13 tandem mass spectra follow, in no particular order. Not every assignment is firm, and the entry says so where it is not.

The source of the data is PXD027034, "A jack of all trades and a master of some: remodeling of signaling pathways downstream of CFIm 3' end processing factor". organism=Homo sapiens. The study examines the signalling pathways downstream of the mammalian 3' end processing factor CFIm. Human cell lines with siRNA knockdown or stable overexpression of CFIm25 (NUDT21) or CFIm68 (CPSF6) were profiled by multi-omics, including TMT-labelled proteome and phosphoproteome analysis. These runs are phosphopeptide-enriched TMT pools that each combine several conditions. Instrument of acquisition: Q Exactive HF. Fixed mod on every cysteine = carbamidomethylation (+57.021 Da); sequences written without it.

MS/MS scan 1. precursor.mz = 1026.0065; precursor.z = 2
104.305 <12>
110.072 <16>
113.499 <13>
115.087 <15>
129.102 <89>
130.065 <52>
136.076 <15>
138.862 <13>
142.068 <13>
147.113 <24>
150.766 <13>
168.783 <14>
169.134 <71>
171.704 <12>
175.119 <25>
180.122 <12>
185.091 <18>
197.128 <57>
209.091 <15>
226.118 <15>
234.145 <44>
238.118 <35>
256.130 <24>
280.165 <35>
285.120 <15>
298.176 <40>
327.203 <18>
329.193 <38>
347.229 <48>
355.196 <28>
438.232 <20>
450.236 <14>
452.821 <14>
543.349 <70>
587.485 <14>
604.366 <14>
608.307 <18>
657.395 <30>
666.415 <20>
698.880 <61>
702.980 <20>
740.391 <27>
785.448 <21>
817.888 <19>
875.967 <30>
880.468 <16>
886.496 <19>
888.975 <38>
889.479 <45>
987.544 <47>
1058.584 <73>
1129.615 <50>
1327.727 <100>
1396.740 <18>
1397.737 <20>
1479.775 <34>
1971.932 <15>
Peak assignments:
* 147.113 = y1 +K
* 234.145 = y2 +S
* 347.229 = y3 +L
* 543.349 = y5 +PV
* 657.395 = y6 +N
* 785.448 = y7 +Q
* 886.496 = y8 +T
* 987.544 = y9 +T
* 1058.584 = y10 +A
* 1129.615 = y11 +A
* 1327.727 = y13 +PT
* 256.130 = b3 +ASP
* 355.196 = b4 +V
* 129.102 = y1-H2O
* 1396.740 = y14-H3PO4
* 698.880 = y14-H3PO4++
* 238.118 = b3-H2O
* 438.232 = b5-H2O
* 327.203 = a4
* 169.134 = int. PV-CO
* 185.091 = int. SP
* 197.128 = int. PV
* 280.165 = int. PVT-H2O
* 298.176 = int. PVT
* 1397.737 = y14-H3PO4 isotope
Top candidate: ASPVTTS[+79.9663]PTAATTQNPVLSK, 0.95
Calculated mass: 2049.9984 Da
Source protein: Ligand-dependent corepressor (LCOR, Q96JN0)
Position in protein: 36-55
Taxon: Homo sapiens

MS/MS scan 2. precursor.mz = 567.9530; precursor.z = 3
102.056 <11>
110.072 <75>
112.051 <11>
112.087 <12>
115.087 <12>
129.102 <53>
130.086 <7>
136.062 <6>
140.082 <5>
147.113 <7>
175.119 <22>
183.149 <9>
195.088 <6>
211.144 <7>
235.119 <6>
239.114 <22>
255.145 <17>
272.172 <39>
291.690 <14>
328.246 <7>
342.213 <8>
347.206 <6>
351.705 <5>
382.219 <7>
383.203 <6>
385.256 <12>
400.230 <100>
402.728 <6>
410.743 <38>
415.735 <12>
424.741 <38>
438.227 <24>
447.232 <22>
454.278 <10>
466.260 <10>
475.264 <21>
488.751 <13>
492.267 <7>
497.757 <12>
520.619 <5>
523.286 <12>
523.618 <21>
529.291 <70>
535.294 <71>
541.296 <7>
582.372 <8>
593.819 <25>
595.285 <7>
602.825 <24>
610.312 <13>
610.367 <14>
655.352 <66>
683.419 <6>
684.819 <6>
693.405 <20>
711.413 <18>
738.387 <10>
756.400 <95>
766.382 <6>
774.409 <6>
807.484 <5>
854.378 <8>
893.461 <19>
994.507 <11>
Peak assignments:
* 175.119 = y1 +R
* 272.172 = y2 +P
* 385.256 = y3 +L
* 854.378 = y7
* 400.230 = b3 +RKD
* 610.367 = b5 +PL
* 711.413 = b6 +T
* 424.741 = b7++ +H
* 475.264 = b8++ +T
* 255.145 = y2-NH3
* 454.278 = y4-H3PO4
* 655.352 = y6-H3PO4
* 756.400 = y7-H3PO4
* 893.461 = y8-H3PO4
* 447.232 = y8-H3PO4++
* 994.507 = y9-H3PO4
* 497.757 = y9-H3PO4++
* 602.825 = y11-H3PO4++
* 382.219 = b3-H2O
* 383.203 = b3-NH3
* 693.405 = b6-H2O
* 347.206 = b6-H2O++
* 415.735 = b7-H2O++
* 466.260 = b8-H2O++
* 610.312 = b11-H3PO4++
* 582.372 = a5
* 683.419 = a6
* 535.294 = prec-H3PO4+++
* 183.149 = int. PL-CO
* 211.144 = int. PL
* 239.114 = int. TH
* 110.072 = immonium H
* 112.087 = immonium R-NH3
Top candidate: RKDPLTHTSNS[+79.9663]LPR, 0.80 or RKDPLTHTS[+79.9663]NSLPR, 0.15
Source protein: Spastin (SPAST, Q9UBP0)
Position in protein: 235-248
Taxon: Homo sapiens

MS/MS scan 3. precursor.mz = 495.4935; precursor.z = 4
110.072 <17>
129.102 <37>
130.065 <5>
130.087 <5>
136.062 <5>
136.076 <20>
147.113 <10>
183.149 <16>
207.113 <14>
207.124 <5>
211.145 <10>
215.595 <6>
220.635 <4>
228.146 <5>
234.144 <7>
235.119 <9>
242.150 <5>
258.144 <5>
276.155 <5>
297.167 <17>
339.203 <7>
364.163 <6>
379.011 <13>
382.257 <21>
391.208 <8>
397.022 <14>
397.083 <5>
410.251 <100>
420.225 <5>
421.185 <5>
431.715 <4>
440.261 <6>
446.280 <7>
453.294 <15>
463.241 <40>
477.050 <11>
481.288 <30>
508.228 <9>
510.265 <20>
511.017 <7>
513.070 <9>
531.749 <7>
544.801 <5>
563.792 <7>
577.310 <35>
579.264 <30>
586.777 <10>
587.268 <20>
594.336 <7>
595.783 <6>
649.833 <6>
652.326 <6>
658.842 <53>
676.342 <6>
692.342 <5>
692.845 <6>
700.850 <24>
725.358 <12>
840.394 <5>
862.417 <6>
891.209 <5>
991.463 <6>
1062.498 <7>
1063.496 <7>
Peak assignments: none
Top candidate: no peptide assigned

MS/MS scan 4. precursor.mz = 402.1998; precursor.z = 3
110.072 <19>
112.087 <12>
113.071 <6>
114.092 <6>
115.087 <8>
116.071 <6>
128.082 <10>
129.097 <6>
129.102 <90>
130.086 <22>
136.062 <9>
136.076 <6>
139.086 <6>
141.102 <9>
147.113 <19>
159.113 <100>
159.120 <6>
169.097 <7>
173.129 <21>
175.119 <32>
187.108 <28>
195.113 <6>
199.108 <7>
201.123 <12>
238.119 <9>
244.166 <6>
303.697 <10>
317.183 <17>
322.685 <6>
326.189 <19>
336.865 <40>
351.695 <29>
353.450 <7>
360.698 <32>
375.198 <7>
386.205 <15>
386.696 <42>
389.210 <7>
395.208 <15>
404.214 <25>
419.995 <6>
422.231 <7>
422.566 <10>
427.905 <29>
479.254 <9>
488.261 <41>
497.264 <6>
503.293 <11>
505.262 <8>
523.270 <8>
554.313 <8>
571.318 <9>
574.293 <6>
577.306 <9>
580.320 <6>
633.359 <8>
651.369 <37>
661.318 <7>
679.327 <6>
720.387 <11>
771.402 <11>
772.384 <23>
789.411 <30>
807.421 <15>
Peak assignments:
* 147.113 = y1 +K
* 554.313 = y5
* 651.369 = y6 +P
* 326.189 = y6++
* 201.123 = b2 +IS
* 129.102 = y1-H2O
* 130.086 = y1-NH3
* 720.387 = y7-H3PO4
* 360.698 = y7-H3PO4++
* 807.421 = y8-H3PO4
* 404.214 = y8-H3PO4++
* 497.264 = y10-H3PO4++
* 173.129 = a2
* 505.262 = int. PGRGH
* 110.072 = immonium H
* 112.087 = immonium R-NH3
Top candidate: ISVSS[+79.9663]PGRGHK, 0.98
Calculated mass: 1203.5761 Da
Source protein: Protein phosphatase 1 regulatory subunit 37 (PPP1R37, O75864)
Position in protein: 557-567
Taxon: Homo sapiens

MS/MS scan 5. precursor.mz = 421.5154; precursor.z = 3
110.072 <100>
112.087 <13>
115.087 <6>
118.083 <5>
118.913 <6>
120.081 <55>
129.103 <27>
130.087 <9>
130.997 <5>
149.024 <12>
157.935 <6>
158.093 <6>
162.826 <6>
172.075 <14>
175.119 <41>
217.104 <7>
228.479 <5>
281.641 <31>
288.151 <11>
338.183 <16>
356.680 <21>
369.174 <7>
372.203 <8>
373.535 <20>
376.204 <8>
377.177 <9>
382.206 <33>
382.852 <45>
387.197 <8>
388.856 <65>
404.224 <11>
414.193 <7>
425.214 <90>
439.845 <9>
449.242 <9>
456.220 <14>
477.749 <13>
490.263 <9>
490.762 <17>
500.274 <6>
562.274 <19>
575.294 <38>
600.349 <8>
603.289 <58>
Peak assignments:
* 175.119 = y1 +R
* 338.183 = y2 +Y
* 425.214 = y3 +S
* 562.274 = y4 +H
* 281.641 = y4++
* 387.197 = b3 +RTE
* 158.093 = y1-NH3
* 456.220 = b4-H3PO4
* 603.289 = b5-H3PO4
* 414.193 = b7-H3PO4++
* 388.856 = prec-H3PO4+++
* 110.072 = immonium H
* 112.087 = immonium R-NH3
* 120.081 = immonium F
Top candidate: RTES[+79.9663]FHSYR, 0.90 or RT[+79.9663]ESFHSYR, 0.10
Calculated mass: 1261.5241 Da
Source protein: BTB/POZ domain-containing protein KCTD3 (KCTD3, Q9Y597)
Position in protein: 661-669
Taxon: Homo sapiens

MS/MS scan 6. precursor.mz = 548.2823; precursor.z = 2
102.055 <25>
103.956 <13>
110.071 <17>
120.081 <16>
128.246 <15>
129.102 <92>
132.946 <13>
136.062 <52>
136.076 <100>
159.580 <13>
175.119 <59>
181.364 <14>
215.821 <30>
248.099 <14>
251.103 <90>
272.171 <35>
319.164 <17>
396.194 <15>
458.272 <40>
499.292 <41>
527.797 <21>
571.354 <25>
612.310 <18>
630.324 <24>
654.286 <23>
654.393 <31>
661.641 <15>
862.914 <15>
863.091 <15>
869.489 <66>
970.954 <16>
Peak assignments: none
Top candidate: unknown

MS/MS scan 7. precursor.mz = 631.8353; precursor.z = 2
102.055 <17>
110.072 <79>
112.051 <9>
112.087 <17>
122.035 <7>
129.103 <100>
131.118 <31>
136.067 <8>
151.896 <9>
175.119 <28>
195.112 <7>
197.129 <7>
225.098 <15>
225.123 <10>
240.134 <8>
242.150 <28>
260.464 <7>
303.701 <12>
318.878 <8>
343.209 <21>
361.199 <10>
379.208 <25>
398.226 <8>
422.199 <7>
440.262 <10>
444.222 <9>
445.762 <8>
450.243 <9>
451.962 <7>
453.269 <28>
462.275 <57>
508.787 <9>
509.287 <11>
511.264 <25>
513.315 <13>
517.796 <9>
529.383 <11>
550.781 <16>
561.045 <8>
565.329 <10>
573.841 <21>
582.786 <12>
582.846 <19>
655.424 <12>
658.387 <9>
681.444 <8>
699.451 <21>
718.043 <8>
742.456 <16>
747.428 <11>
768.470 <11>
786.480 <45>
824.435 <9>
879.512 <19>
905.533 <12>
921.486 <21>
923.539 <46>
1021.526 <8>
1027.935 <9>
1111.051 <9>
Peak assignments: none
Top candidate: no peptide assigned

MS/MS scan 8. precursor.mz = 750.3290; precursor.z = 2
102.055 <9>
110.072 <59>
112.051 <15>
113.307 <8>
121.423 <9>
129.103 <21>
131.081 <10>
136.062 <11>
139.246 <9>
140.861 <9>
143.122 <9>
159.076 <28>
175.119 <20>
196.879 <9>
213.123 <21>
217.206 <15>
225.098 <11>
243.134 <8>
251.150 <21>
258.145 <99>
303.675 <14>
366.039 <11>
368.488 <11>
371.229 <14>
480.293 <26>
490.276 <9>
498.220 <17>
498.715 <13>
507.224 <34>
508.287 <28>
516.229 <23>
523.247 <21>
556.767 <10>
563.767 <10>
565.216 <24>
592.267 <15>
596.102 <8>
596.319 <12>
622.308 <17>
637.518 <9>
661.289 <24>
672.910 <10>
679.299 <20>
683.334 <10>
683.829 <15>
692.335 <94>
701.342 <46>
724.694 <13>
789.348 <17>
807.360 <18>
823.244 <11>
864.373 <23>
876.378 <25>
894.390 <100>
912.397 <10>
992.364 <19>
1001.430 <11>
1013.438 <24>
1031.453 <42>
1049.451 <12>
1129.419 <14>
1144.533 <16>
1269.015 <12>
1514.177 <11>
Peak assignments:
* 175.119 = y1 +R
* 523.247 = y5
* 992.364 = y9
* 1129.419 = y10 +H
* 565.216 = y10++
* 159.076 = b2 +SA
* 258.145 = b3 +V
* 371.229 = b4 +L
* 508.287 = b5 +H
* 592.267 = y6-H3PO4
* 679.299 = y7-H3PO4
* 807.360 = y8-H3PO4
* 894.390 = y9-H3PO4
* 1031.453 = y10-H3PO4
* 516.229 = y10-H3PO4++
* 1144.533 = y11-H3PO4
* 622.308 = y12-H3PO4++
* 490.276 = b5-H2O
* 131.081 = a2
* 480.293 = a5
* 701.342 = prec-H3PO4++
* 225.098 = int. HS
* 251.150 = int. LH
* 110.072 = immonium H
Top candidate: SAVLHSQSS[+79.9663]SSSSR, 0.70 or SAVLHSQS[+79.9663]SSSSSR, 0.10 or SAVLHSQSSSS[+79.9663]SSR, 0.05 or anything else, 0.15
Source protein: Chromodomain-helicase-DNA-binding protein 1-like (CHD1L, Q86WJ1)
Position in protein: 880-893
Taxon: Homo sapiens

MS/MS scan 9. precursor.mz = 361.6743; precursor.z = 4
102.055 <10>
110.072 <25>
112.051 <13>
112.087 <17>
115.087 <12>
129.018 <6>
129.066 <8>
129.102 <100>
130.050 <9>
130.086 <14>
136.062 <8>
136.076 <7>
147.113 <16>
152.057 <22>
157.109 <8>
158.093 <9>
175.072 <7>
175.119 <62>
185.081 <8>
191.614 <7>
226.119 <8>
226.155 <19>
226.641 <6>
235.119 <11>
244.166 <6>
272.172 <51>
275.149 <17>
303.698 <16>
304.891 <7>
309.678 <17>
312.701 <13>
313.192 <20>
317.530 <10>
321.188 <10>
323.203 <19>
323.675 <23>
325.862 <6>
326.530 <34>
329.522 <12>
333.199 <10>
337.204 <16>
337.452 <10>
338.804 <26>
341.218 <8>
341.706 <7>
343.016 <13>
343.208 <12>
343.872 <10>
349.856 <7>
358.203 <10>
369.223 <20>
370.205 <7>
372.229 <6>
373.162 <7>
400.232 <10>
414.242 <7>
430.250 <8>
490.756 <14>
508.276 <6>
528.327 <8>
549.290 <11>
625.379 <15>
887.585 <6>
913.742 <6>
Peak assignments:
* 175.119 = y1 +R
* 272.172 = y2 +P
* 400.232 = y3 +Q
* 528.327 = y4 +K
* 625.379 = y5 +P
* 313.192 = y5++
* 430.250 = y7++ +PH
* 157.109 = y1-H2O
* 158.093 = y1-NH3
* 508.276 = y9-H3PO4++
* 175.072 = a2
* 110.072 = immonium H
* 112.087 = immonium R-NH3
Top candidate: DSKSS[+79.9663]PHPKQPR, 0.80 or DSKS[+79.9663]SPHPKQPR, 0.15
Source protein: CWF19-like protein 1 (CWF19L1, Q69YN2)
Position in protein: 308-319
Taxon: Homo sapiens

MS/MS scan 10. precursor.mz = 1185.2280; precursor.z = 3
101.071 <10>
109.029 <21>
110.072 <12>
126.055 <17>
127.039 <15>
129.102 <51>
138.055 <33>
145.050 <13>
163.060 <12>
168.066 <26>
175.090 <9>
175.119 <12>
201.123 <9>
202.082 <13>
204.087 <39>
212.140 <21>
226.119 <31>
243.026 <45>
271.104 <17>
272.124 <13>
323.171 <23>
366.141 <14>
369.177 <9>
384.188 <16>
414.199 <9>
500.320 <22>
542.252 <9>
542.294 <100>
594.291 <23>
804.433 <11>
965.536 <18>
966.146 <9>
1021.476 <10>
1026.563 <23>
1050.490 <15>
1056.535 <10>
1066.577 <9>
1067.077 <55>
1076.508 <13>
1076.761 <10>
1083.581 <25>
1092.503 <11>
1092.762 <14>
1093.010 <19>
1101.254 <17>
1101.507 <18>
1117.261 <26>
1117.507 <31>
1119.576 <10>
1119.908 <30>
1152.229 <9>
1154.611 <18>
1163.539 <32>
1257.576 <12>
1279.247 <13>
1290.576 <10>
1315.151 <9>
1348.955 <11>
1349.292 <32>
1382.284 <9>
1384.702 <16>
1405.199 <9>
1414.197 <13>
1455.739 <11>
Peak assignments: none
Top candidate: not identified

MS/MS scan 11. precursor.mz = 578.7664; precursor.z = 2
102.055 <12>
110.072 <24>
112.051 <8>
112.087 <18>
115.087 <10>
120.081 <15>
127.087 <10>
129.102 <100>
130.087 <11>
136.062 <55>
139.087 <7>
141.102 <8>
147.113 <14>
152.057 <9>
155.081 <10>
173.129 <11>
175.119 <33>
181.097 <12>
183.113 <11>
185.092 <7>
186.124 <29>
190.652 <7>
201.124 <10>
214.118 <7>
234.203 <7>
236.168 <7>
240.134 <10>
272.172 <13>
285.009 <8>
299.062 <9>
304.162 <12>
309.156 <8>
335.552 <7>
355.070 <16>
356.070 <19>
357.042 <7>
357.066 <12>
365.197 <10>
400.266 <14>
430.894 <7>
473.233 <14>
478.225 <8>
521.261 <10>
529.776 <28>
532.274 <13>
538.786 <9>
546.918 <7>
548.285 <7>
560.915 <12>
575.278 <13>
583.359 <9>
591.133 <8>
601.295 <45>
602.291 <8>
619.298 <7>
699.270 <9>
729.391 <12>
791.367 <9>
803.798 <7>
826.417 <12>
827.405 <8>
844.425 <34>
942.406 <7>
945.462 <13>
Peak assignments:
* 175.119 = y1 +R
* 304.162 = y2 +E
* 532.274 = y4 +VE
* 699.270 = y5 +S[+79.9663]
* 201.124 = b2 +LS
* 601.295 = y5-H3PO4
* 729.391 = y6-H3PO4
* 365.197 = y6-H3PO4++
* 945.462 = y8-H3PO4
* 473.233 = y8-H3PO4++
* 183.113 = b2-H2O
* 173.129 = a2
* 529.776 = prec-H3PO4++
* 102.055 = immonium E
* 112.087 = immonium R-NH3
* 602.291 = y5-H3PO4 isotope
Top candidate: LSEKS[+79.9663]VEER, 0.99
Calculated mass: 1155.5173 Da
Source protein: Lamina-associated polypeptide 2, isoform alpha (TMPO, P42166)
Position in protein: 432-440
Taxon: Homo sapiens

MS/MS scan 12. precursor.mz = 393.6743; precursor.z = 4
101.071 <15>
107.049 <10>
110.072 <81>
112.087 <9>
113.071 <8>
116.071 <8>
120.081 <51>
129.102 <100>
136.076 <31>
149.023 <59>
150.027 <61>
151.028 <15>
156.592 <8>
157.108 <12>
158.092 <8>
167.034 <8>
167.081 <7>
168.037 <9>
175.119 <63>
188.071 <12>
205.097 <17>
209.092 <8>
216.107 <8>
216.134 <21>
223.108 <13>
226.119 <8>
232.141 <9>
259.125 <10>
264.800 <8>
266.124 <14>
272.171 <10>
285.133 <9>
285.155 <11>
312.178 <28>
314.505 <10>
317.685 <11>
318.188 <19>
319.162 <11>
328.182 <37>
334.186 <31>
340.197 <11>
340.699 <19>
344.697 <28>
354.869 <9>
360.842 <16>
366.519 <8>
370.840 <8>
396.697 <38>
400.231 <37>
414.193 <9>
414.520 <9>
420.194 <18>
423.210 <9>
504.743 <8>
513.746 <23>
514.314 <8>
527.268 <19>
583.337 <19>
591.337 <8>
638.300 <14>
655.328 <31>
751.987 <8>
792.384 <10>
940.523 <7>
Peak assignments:
* 175.119 = y1 +R
* 312.178 = y2 +H
* 156.592 = y2++
* 527.268 = y4 +SQ
* 655.328 = y5 +Q
* 792.384 = y6 +H
* 396.697 = y6++
* 264.800 = y6+++
* 513.746 = y8++ +SF
* 216.134 = b2 +SK
* 157.108 = y1-H2O
* 158.092 = y1-NH3
* 423.210 = y3-NH3
* 638.300 = y5-NH3
* 319.162 = y5-H2O++
* 504.743 = y8-H2O++
* 285.155 = b3-H3PO4
* 101.071 = immonium Q
* 110.072 = immonium H
* 112.087 = immonium R-NH3
* 120.081 = immonium F
* 136.076 = immonium Y
Top candidate: SKS[+79.9663]YSFHQSQHR, 0.50 or SKSY[+79.9663]SFHQSQHR, 0.35 or S[+79.9663]KSYSFHQSQHR, 0.10 or SKSYS[+79.9663]FHQSQHR, 0.05
Source protein: Periphilin-1 (PPHLN1, Q8NEY8)
Position in protein: 159-170
Taxon: Homo sapiens

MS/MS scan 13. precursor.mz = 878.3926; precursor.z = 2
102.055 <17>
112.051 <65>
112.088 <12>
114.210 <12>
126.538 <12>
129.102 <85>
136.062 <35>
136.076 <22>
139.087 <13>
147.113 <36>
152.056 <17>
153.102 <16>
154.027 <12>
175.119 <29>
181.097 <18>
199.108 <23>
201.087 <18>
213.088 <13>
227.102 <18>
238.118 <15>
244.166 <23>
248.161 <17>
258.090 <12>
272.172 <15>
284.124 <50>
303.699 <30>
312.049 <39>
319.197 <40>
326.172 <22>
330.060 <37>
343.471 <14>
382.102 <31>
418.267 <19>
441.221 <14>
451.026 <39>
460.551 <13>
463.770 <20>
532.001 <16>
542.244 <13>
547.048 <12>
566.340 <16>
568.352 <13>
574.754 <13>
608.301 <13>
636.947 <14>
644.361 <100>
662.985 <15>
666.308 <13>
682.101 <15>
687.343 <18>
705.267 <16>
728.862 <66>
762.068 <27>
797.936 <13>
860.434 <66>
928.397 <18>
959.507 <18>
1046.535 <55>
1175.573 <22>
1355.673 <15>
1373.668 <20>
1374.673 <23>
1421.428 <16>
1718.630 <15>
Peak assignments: none
Top candidate: unidentified